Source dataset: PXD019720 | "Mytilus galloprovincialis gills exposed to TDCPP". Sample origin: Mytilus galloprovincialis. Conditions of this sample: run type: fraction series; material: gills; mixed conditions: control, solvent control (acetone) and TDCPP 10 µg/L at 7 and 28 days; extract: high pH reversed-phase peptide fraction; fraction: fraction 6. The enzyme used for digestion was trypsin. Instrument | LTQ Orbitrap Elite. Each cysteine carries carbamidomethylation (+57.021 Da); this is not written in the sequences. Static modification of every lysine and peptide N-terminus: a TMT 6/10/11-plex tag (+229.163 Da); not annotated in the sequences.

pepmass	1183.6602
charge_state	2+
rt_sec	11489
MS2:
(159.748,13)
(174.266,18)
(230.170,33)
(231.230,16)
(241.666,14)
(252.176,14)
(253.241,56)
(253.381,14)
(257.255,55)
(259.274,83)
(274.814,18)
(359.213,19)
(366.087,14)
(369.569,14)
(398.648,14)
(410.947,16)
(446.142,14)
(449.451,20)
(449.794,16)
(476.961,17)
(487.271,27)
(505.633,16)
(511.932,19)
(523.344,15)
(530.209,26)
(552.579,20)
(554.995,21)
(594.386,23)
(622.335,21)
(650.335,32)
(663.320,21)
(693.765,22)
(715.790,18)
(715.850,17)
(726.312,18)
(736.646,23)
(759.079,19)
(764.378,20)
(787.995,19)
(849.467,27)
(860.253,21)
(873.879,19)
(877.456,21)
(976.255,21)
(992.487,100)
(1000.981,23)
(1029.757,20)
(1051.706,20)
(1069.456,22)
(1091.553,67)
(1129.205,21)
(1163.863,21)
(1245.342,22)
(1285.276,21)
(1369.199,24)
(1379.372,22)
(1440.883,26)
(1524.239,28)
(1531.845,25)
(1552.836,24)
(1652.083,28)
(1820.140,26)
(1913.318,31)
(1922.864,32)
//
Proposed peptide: EQYGGIDVLVNNAGIAFK
Certainty: 99%
Share of listed intensity explained: 25%
Bond coverage: 9 of 17
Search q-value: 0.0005
Measured neutral mass: 2365.306 Da
Ions assigned: 230.170 = whole tag | 359.213 = b1+ | 487.271 = b2+ | 523.344 = y2+ | 594.386 = y3+ | 622.335 = a3+ | 650.335 = b3+ | 764.378 = b5+ | 849.467 = a6+ | 877.456 = b6+ | 992.487 = b7+ | 1091.553 = b8+